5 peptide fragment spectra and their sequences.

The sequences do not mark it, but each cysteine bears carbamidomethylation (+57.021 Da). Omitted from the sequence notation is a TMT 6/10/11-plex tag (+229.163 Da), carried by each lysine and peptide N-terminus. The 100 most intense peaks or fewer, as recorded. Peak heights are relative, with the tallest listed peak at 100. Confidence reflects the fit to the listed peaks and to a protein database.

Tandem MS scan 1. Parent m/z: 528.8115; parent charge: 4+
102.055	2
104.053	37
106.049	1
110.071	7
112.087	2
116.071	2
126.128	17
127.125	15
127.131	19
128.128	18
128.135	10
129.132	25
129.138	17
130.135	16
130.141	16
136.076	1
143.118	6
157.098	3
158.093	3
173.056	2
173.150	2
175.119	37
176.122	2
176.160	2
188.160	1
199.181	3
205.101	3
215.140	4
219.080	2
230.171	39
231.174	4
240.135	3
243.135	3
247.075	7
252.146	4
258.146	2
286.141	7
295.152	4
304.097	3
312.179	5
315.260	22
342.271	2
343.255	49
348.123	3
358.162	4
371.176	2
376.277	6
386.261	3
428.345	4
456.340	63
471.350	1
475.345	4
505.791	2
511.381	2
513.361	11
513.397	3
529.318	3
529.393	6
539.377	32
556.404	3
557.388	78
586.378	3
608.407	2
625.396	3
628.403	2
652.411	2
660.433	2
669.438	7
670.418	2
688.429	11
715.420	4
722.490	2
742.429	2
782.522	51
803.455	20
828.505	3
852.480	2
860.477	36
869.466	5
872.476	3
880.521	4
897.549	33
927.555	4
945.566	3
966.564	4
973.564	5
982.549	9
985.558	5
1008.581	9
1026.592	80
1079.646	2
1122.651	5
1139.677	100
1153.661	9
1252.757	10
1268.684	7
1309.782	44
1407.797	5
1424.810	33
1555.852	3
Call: ILTMDGLIEDIKHR, probability 99%
PTMs: only the fixed ones; Observed mass: 2111.217 Da; Order not fixed by the main ion series: none
Ions assigned:
immonium E 102.055
immonium M 104.053
immonium H 110.071
immonium R-NH3 112.087
reporter 126.128
reporter 127.125
reporter 127.131
reporter 128.128
reporter 128.135
reporter 129.132
reporter 129.138
reporter 130.135
reporter 130.141
y1-NH3 158.093
int(DG) 173.056
y1 175.119
y1 M+1 176.122
int(LT) 215.140
int(MD-CO) 219.080
tag ion 230.171
tag ion M+1 231.174
int(IE) 243.135
int(MD) 247.075
int(DGL) 286.141
y2-NH3 295.152
int(MDG) 304.097
y2 312.179
a1 315.260
b1 343.255
int(TMD) 348.123
int(IED) 358.162
a2 428.345
b2 456.340
int(IK) 471.350
b3-H2O 539.377
b3 557.388
int(DIK) 586.378
int(IKH) 608.407
y3-NH3 652.411
a4 660.433
y3 669.438
b4-H2O 670.418
b4 688.429
int(EDIK) 715.420
y4 782.522
b5 803.455
b6 860.477
y5-NH3 880.521
y5 897.549
a7 945.566
b7 973.564
y6-H2O 1008.581
y6 1026.592
y7-NH3 1122.651
y7 1139.677
y8 1252.757
y9 1309.782
y10 1424.810
y11 1555.852

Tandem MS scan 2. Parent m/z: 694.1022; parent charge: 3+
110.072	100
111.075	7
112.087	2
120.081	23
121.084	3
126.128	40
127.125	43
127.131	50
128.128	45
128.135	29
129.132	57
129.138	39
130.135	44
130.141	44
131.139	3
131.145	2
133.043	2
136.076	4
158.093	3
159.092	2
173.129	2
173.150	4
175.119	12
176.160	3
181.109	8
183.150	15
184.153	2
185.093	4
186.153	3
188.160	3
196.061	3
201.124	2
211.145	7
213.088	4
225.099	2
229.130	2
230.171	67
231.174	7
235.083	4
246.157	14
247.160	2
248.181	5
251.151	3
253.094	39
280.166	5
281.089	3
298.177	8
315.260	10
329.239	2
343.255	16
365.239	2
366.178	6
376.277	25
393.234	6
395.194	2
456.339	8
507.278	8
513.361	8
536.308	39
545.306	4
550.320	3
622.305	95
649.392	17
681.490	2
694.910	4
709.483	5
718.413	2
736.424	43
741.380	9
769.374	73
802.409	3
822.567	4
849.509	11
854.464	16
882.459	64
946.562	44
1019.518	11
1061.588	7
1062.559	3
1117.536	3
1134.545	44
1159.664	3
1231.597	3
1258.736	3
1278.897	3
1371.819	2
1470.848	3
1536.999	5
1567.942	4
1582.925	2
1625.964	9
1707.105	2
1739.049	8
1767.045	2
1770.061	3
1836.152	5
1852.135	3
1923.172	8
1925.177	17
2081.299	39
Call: LLGPVLVKQELGEAR, probability 90%
PTMs: only the fixed ones; Observed mass: 2079.285 Da; Order not fixed by the main ion series: P4-V5, Q9-E10, L11-E13
Ions assigned:
immonium R-NH3 112.087
reporter 126.128
reporter 127.125
reporter 127.131
reporter 128.128
reporter 128.135
reporter 129.132
reporter 129.138
reporter 130.135
reporter 130.141
reporter 131.139
reporter 131.145
y1-NH3 158.093
y1 175.119
y2-NH3 229.130
tag ion 230.171
tag ion M+1 231.174
y2 246.157
y2 M+1 247.160
a1 315.260
b1 343.255
b2 456.339
b3 513.361
y5 545.306
a5 681.490
b5 709.483
y7 802.409
b6 822.567
y8 1159.664
y9 1258.736
b8 1278.897
y10 1371.819
y12 1567.942

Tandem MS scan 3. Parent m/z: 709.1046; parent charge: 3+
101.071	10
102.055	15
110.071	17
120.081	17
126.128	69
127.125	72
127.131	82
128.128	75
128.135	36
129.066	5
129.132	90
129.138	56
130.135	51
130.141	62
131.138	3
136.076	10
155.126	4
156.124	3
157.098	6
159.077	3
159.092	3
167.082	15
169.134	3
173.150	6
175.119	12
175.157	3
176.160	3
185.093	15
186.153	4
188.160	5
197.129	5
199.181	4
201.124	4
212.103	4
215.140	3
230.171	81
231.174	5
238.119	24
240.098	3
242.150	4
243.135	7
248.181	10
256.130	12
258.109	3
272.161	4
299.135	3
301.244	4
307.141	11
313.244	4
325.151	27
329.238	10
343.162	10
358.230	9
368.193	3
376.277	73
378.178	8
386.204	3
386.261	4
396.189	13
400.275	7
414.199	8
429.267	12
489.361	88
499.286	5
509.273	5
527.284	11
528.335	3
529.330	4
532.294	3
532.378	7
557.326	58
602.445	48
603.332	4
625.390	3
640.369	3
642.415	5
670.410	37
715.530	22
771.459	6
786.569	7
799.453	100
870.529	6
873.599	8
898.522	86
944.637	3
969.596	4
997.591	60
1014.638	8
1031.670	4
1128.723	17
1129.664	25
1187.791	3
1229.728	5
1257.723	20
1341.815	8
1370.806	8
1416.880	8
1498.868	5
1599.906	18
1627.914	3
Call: QAQIEVVPSASALIIK, probability 99%
PTMs: only the fixed ones; Observed mass: 2124.292 Da; Order not fixed by the main ion series: none
Ions assigned:
immonium Q 101.071
immonium E 102.055
reporter 126.128
reporter 127.125
reporter 127.131
reporter 128.128
reporter 128.135
reporter 129.132
reporter 129.138
reporter 130.135
reporter 130.141
reporter 131.138
int(PS-CO) 157.098
int(SA) 159.077
int(PS-H2O) 167.082
int(VP-CO) 169.134
int(PS) 185.093
int(VP) 197.129
int(IE-CO) 215.140
tag ion 230.171
tag ion M+1 231.174
int(PSA-H2O) 238.119
int(QI) 242.150
int(IE) 243.135
int(PSA) 256.130
int(SAL) 272.161
int(PSAS) 343.162
b1 358.230
y1 376.277
int(PSASA) 414.199
b2 429.267
y2 489.361
int(PSASAL) 527.284
a3 529.330
b3 557.326
y3 602.445
a4 642.415
b4 670.410
y4 715.530
a5 771.459
y5 786.569
b5 799.453
a6 870.529
y6 873.599
b6 898.522
y7 944.637
a7 969.596
b7 997.591
y8-NH3 1014.638
y8 1031.670
y9 1128.723

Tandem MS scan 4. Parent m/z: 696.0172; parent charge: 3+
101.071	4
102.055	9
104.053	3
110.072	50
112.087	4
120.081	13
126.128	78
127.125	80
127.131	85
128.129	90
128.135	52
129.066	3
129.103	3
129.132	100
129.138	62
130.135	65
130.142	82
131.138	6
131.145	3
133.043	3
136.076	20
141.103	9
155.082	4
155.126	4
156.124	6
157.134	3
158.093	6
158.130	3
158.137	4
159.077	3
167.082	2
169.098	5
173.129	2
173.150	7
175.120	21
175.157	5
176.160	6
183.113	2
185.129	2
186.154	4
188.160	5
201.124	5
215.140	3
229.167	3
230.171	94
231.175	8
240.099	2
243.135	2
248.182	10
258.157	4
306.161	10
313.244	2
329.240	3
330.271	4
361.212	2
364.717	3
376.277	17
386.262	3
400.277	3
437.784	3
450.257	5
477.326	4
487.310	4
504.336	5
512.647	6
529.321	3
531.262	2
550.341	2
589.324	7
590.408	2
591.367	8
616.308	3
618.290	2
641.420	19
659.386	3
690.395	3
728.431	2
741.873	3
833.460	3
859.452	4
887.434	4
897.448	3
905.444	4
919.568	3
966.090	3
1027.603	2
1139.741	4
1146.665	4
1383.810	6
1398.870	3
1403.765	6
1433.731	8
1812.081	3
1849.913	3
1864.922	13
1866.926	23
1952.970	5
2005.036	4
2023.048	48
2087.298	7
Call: MLDAKEQEM[Oxidation]TEMR, probability 90%
PTMs: oxidation on M9; Observed mass: 2085.030 Da; Order not fixed by the main ion series: L2-D3, A4-E6, Q7-E8, M9-E11
Ions assigned:
immonium Q 101.071
immonium E 102.055
immonium M 104.053
immonium R-NH3 112.087
reporter 126.128
reporter 127.125
reporter 127.131
reporter 128.129
reporter 128.135
reporter 129.132
reporter 129.138
reporter 130.135
reporter 130.142
reporter 131.138
reporter 131.145
y1-NH3 158.093
y1 175.120
tag ion 230.171
tag ion M+1 231.175
y2 306.161
b1 361.212
b3 589.324
b6 1146.665
b8 1403.765
y10-CH4SO 1433.731

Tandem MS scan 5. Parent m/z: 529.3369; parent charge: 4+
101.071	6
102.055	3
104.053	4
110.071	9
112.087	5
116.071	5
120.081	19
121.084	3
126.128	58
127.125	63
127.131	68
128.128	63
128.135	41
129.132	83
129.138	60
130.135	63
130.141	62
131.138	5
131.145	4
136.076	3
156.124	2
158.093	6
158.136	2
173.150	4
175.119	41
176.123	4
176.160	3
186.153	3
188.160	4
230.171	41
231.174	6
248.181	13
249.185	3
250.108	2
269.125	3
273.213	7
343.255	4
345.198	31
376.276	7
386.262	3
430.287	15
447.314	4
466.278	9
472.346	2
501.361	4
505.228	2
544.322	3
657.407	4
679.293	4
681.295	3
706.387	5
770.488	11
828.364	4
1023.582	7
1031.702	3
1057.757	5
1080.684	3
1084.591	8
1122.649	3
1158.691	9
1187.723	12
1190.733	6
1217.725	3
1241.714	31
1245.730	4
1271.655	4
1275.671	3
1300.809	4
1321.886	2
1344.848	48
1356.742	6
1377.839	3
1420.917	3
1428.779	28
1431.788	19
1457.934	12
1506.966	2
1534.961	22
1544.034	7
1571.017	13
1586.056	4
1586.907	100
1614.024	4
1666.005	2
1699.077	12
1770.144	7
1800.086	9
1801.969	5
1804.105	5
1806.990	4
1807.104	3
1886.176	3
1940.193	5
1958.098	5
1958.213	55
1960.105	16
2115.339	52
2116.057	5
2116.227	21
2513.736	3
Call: DLKKGDIIQLQR, probability 99%
PTMs: only the fixed ones; Observed mass: 2113.318 Da; Order not fixed by the main ion series: L2-D6, L10-Q11
Ions assigned:
immonium Q 101.071
immonium R-NH3 112.087
reporter 126.128
reporter 127.125
reporter 127.131
reporter 128.128
reporter 128.135
reporter 129.132
reporter 129.138
reporter 130.135
reporter 130.141
reporter 131.138
reporter 131.145
y1-NH3 158.093
y1 175.119
y1 M+1 176.123
tag ion 230.171
tag ion M+1 231.174
b1 345.198
a2 430.287
y4 544.322
y5 657.407
y6 770.488
b6 1344.848
b7 1457.934
b8 1571.017
b9 1699.077
y11 1770.144

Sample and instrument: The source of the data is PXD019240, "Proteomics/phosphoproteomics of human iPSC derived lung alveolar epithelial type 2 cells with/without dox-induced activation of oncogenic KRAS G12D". The biological source of the sample is Homo sapiens. The proteins underwent trypsin digestion. Instrument used: Q Exactive HF-X. Fragments with a clear isotope pattern were recalculated as singly charged ions.